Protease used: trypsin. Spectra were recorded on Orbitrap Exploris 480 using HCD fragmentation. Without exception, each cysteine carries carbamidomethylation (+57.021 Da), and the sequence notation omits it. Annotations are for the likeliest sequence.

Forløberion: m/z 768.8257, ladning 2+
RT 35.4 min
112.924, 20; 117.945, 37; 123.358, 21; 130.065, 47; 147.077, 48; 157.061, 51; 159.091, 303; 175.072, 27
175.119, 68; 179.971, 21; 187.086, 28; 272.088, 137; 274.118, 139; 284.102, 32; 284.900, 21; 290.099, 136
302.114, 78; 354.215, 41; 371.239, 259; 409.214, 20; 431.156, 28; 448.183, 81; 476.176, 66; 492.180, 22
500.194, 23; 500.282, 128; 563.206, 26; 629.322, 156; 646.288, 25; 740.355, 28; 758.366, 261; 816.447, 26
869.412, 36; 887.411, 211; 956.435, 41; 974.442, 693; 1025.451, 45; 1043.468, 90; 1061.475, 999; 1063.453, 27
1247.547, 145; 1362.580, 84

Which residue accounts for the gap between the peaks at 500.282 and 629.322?
The distance between the peaks is 129.040, which fits the residue mass of glutamate (E), 129.043.

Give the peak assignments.
y1 +R 175.119, y3 +PV 371.239, y4 +E 500.282, y5 +E 629.322, y6 +E 758.366, y7 +E 887.411, y8 +S 974.442, y9 +S 1061.475, y10 +W 1247.547, y11 +D 1362.580, b2 +SS 175.072, b3 +D 290.099, b4 +W 476.176, b5 +S 563.206, y3-17 354.215, y6-18 740.355, y8-18 956.435, y9-18 1043.468, b2-18 157.061, b3-18 272.088, a2 147.077, a4 448.183, internal WS 274.118, internal DW 302.114, Imm-W 159.091

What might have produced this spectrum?
SSDWSSEEEEPVR - confident

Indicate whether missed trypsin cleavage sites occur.
Missed cleavages: none.

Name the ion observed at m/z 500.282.
Ion: y4. m/z: 500.282. Corresponds to the last 4 residues (EPVR), charge 1+.

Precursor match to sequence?
m/z calculated: 768.8261. Resulting error: -0.5 ppm.

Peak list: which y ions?
y1, y3, y4, y5, y6, y7, y8, y9, y10 and y11.